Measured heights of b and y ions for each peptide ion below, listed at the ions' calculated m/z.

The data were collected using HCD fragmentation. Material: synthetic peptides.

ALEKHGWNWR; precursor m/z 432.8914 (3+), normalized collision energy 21
175.119 | 15 = y1,
185.128 | 142 = b2,
290.166 | 30 = b5^2+,
314.171 | 4 = b3,
318.677 | 16 = b6^2+,
359.675 | 23 = y5^2+,
361.198 | 25 = y2,
411.716 | 40 = b7^2+,
428.204 | 164 = y6^2+,
475.241 | 110 = y3,
492.252 | 142 = y7^2+,
556.773 | 999 = y8^2+,
561.778 | 14 = b9^2+,
579.325 | 6 = b5,
613.315 | 249 = y9^2+,
636.346 | 13 = b6,
661.320 | 22 = y4,
718.342 | 105 = y5,
855.401 | 57 = y6

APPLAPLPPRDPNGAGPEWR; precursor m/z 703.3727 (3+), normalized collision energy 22
169.097 | 102 = b2,
266.150 | 16 = b3,
379.234 | 29 = b4,
450.271 | 283 = b5,
697.383 | 146 = b14^2+,
724.855 | 91 = y13^2+,
829.924 | 999 = y15^2+,
865.442 | 223 = y16^2+,
921.984 | 65 = y17^2+,
970.510 | 765 = y18^2+

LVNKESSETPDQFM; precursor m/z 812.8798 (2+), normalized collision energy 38
150.058 | 882 = y1,
213.160 | 695 = b2,
297.127 | 999 = y2,
327.203 | 327 = b3,
425.185 | 251 = y3,
455.298 | 266 = b4,
494.751 | 59 = b9^2+,
584.340 | 567 = b5,
637.265 | 425 = y5,
671.372 | 234 = b6,
738.313 | 104 = y6,
887.447 | 232 = b8,
988.495 | 479 = b9,
1200.574 | 134 = b11

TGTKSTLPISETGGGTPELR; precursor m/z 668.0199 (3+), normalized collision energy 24
159.076 | 35 = b2,
175.119 | 33 = y1,
257.653 | 36 = y4^2+,
260.124 | 10 = b3,
288.203 | 62 = y2,
308.177 | 12 = y5^2+,
345.195 | 12 = b7^2+,
388.219 | 11 = b4,
393.721 | 301 = b8^2+,
417.246 | 8 = y3,
444.233 | 135 = y9^2+,
450.263 | 100 = b9^2+,
475.251 | 14 = b5,
493.779 | 96 = b10^2+,
508.754 | 21 = y10^2+,
514.298 | 371 = y4,
552.270 | 46 = y11^2+,
558.301 | 90 = b11^2+,
576.299 | 27 = b6,
608.825 | 152 = b12^2+,
615.346 | 109 = y5,
637.335 | 50 = b13^2+,
657.338 | 164 = y13^2+,
665.846 | 55 = b14^2+,
672.367 | 236 = y6,
689.383 | 590 = b7,
694.357 | 27 = b15^2+,
729.389 | 497 = y7,
744.881 | 46 = b16^2+,
786.410 | 999 = y8,
807.920 | 6 = y16^2+,
887.458 | 385 = y9,
899.520 | 333 = b9,
986.552 | 85 = b10,
1016.501 | 70 = y10,
1103.533 | 134 = y11,
1115.594 | 105 = b11,
1216.617 | 22 = y12,
1216.642 | 22 = b12

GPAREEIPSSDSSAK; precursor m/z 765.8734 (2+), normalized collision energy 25
147.113 | 308 = y1,
218.150 | 224 = y2,
305.182 | 142 = y3,
382.220 | 67 = b4,
392.214 | 694 = y4,
507.241 | 50 = y5,
570.270 | 69 = b11^2+,
594.273 | 50 = y6,
613.786 | 81 = b12^2+,
640.305 | 312 = b6,
657.302 | 68 = b13^2+,
681.305 | 53 = y7,
688.836 | 39 = y13^2+,
692.821 | 171 = b14^2+,
737.363 | 100 = y14^2+,
753.389 | 999 = b7,
778.358 | 954 = y8,
850.442 | 34 = b8,
891.442 | 166 = y9,
937.474 | 37 = b9,
1024.506 | 56 = b10,
1139.533 | 518 = b11,
1149.527 | 54 = y11,
1226.565 | 65 = b12,
1313.597 | 142 = b13,
1384.634 | 245 = b14

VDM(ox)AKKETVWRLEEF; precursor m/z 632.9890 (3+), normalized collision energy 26
166.086 | 999 = y1,
215.103 | 224 = b2,
295.129 | 90 = y2,
345.186 | 21 = b6^2+,
362.138 | 96 = b3,
409.707 | 110 = b7^2+,
424.171 | 17 = y3,
433.175 | 38 = b4,
440.222 | 17 = y6^2+,
460.231 | 181 = b8^2+,
489.756 | 18 = y7^2+,
509.766 | 295 = b9^2+,
537.255 | 17 = y4,
540.280 | 68 = y8^2+,
561.270 | 21 = b5,
602.805 | 65 = b10^2+,
604.801 | 21 = y9^2+,
668.848 | 56 = y10^2+,
680.856 | 101 = b11^2+,
689.365 | 53 = b6,
693.357 | 138 = y5,
732.896 | 75 = y11^2+,
737.398 | 120 = b12^2+,
768.414 | 151 = y12^2+,
801.919 | 486 = b13^2+,
818.408 | 48 = b7,
841.932 | 277 = y13^2+,
866.440 | 798 = b14^2+,
879.436 | 609 = y6,
899.446 | 371 = y14^2+,
919.455 | 70 = b8,
978.504 | 109 = y7,
1018.524 | 24 = b9,
1079.552 | 84 = y8,
1208.595 | 28 = y9

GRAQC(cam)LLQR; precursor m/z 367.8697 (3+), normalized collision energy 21
152.092 | 3 = y2^2+,
175.119 | 72 = y1,
207.116 | 53 = b4^2+,
208.634 | 48 = y3^2+,
214.130 | 15 = b2,
265.176 | 16 = y4^2+,
285.167 | 32 = b3,
287.132 | 177 = b5^2+,
303.178 | 351 = y2,
343.674 | 75 = b6^2+,
345.192 | 19 = y5^2+,
400.216 | 10 = b7^2+,
413.226 | 180 = b4,
416.262 | 999 = y3,
529.346 | 221 = y4,
573.256 | 272 = b5,
686.340 | 94 = b6,
689.376 | 46 = y5,
799.424 | 7 = b7

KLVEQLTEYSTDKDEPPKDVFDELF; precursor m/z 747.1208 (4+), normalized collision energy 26
166.086 | 999 = y1,
242.186 | 21 = b2,
279.170 | 151 = y2,
341.255 | 23 = b3,
470.297 | 20 = b4,
552.800 | 23 = b9^2+,
598.356 | 25 = b5,
711.440 | 35 = b6,
739.702 | 54 = b19^3+,
772.725 | 40 = b20^3+,
821.748 | 30 = b21^3+,
825.915 | 109 = b14^2+,
860.090 | 262 = b22^3+,
890.436 | 569 = b15^2+,
903.104 | 566 = b23^3+,
938.962 | 94 = b16^2+,
940.799 | 208 = b24^3+,
987.489 | 44 = b17^2+,
1104.594 | 48 = b9,
1109.050 | 56 = b19^2+,
1109.551 | 65 = y9,
1158.584 | 27 = b20^2+,
1232.118 | 28 = b21^2+,
1354.153 | 27 = b23^2+

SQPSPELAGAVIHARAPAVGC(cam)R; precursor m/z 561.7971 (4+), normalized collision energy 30
175.119 | 26 = y1,
216.098 | 441 = b2,
365.526 | 19 = y10^3+,
392.171 | 8 = y3,
403.221 | 16 = y11^3+,
436.244 | 14 = y12^3+,
443.737 | 8 = y8^2+,
459.923 | 6 = y13^3+,
478.930 | 21 = y14^3+,
479.256 | 63 = y9^2+,
502.609 | 31 = y15^3+,
540.303 | 68 = y16^3+,
547.785 | 99 = y10^2+,
561.637 | 64 = b17^3+,
583.318 | 22 = y17^3+,
604.327 | 128 = y11^2+,
615.669 | 999 = y18^3+,
644.338 | 17 = b13^2+,
644.679 | 132 = y19^3+,
653.862 | 75 = y12^2+,
659.329 | 13 = y6,
677.030 | 247 = y20^3+,
689.380 | 68 = y13^2+,
717.891 | 410 = y14^2+,
730.366 | 10 = y7,
753.410 | 412 = y15^2+,
809.952 | 308 = y16^2+,
874.473 | 110 = y17^2+,
922.999 | 260 = y18^2+,
966.515 | 64 = y19^2+

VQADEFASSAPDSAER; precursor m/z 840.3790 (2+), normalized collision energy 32
175.119 | 166 = y1,
228.134 | 714 = b2,
299.171 | 164 = b3,
304.162 | 38 = y2,
375.199 | 58 = y3,
414.198 | 111 = b4,
462.231 | 531 = y4,
543.241 | 66 = b5,
569.262 | 15 = y11^2+,
577.258 | 30 = y5,
674.310 | 672 = y6,
690.309 | 46 = b6,
745.348 | 333 = y7,
761.346 | 31 = b7,
832.380 | 469 = y8,
919.412 | 999 = y9,
990.449 | 959 = y10,
1137.517 | 585 = y11,
1266.560 | 270 = y12,
1381.587 | 285 = y13,
1452.624 | 643 = y14

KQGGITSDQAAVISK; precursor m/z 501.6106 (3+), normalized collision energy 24
147.113 | 55 = y1,
223.652 | 10 = y4^2+,
234.145 | 270 = y2,
257.161 | 28 = b2,
259.171 | 14 = y5^2+,
293.171 | 147 = b6^2+,
294.689 | 48 = y6^2+,
314.182 | 25 = b3,
336.687 | 21 = b7^2+,
347.229 | 295 = y3,
358.719 | 100 = y7^2+,
371.204 | 55 = b4,
394.201 | 203 = b8^2+,
416.232 | 76 = y8^2+,
446.297 | 297 = y4,
458.230 | 225 = b9^2+,
459.748 | 68 = y9^2+,
484.288 | 593 = b5,
493.749 | 201 = b10^2+,
510.272 | 57 = y10^2+,
517.334 | 871 = y5,
529.267 | 86 = b11^2+,
566.814 | 3 = y11^2+,
578.801 | 49 = b12^2+,
585.336 | 403 = b6,
588.372 | 999 = y6,
623.836 | 3 = y13^2+,
635.344 | 5 = b13^2+,
672.367 | 216 = b7,
678.859 | 17 = b14^2+,
716.430 | 343 = y7,
787.394 | 245 = b8,
831.457 | 179 = y8,
915.453 | 101 = b9,
918.489 | 137 = y9,
986.490 | 21 = b10,
1019.537 | 9 = y10,
1057.527 | 35 = b11,
1156.596 | 23 = b12